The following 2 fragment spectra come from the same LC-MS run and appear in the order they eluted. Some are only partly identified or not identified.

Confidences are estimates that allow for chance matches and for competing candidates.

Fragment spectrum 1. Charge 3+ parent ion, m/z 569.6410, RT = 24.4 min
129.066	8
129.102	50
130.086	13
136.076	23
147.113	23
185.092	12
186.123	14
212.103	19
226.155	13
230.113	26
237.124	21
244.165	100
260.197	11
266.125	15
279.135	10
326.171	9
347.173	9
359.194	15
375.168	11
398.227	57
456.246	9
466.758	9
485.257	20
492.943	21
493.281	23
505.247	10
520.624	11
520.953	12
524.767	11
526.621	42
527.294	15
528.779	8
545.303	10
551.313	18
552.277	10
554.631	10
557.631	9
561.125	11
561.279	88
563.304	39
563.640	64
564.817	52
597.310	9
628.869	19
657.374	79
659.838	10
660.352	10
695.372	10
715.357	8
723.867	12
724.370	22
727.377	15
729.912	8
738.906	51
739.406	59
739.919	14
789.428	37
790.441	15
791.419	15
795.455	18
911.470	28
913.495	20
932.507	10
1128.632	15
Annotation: none
Peptide call: no confident match

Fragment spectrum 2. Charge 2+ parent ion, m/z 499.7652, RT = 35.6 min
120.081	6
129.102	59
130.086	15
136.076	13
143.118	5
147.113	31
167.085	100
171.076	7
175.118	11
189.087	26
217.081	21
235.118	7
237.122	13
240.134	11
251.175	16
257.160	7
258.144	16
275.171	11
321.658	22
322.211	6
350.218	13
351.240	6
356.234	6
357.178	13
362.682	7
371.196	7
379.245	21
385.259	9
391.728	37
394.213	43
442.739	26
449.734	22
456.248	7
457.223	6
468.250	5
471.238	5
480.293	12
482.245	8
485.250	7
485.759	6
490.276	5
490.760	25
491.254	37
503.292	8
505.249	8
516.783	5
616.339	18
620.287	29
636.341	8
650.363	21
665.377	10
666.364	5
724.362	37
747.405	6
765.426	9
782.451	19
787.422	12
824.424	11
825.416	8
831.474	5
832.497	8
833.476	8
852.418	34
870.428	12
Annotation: y1 at 147.113; y6²⁺ at 371.196; y7 at 870.428; b2 at 258.144; b7 at 852.418; y1-H2O at 129.102; y1-NH3 at 130.086; y3-H2O at 379.245; y6-NH3 at 724.362; y6-NH3²⁺ at 362.682; b2-H2O at 240.134; a7 at 824.424; precursor-H2O²⁺ at 490.760; precursor-NH3²⁺ at 491.254
Peptide call: KEQTDHIK 0.35 / anything else 0.65

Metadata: Source species: Homo sapiens. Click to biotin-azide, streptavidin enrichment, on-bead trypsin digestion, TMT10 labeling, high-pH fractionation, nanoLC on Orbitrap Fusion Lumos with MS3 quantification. Digestion: trypsin. Precursors were fragmented using HCD; instrument: Orbitrap Fusion Lumos.